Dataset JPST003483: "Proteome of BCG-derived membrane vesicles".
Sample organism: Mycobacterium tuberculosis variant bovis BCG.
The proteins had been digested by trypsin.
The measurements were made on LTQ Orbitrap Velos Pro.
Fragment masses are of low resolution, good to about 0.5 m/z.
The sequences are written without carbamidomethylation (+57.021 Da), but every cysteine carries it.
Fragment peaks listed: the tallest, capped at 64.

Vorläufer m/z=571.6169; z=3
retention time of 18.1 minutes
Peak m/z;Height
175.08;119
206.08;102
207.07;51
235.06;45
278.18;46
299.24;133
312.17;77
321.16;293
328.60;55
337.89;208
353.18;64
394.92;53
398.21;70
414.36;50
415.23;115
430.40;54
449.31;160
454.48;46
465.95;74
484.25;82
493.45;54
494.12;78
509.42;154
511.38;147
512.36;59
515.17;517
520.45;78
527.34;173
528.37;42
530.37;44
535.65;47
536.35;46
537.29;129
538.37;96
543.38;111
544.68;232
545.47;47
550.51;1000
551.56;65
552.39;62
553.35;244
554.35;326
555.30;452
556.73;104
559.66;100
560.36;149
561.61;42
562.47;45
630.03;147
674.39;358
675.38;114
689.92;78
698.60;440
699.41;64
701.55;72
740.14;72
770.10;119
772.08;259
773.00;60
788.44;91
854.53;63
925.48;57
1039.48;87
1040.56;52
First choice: GIM(+15.99)HNLTAANPQHHR (firm)
Precursor mass error: -2.1 ppm | Matched intensity: 38% | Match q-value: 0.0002 | From protein: Galactofuranosyltransferase GlfT2 (glfT2, O53585) | Location: 528-542 | Species: Mycobacterium tuberculosis | Stretches of unproven order: G1-I2, N5-A8, P11-Q12
Fragment matches:
mz,ion
515.17,y13+++
698.60,y12++
674.39,y5+
772.08,y13++
337.89,y5++
449.31,y3+
630.03,y11++
511.38,b10-H2O++
175.08,y1+
770.10,b14++
675.38,y5+ 13C
788.44,y6+
1039.48,b10+
520.45,b10++
312.17,y2+
701.55,b13++
854.53,b8+
925.48,b9+
430.40,y7++
394.92,y6++
1040.56,b10+ 13C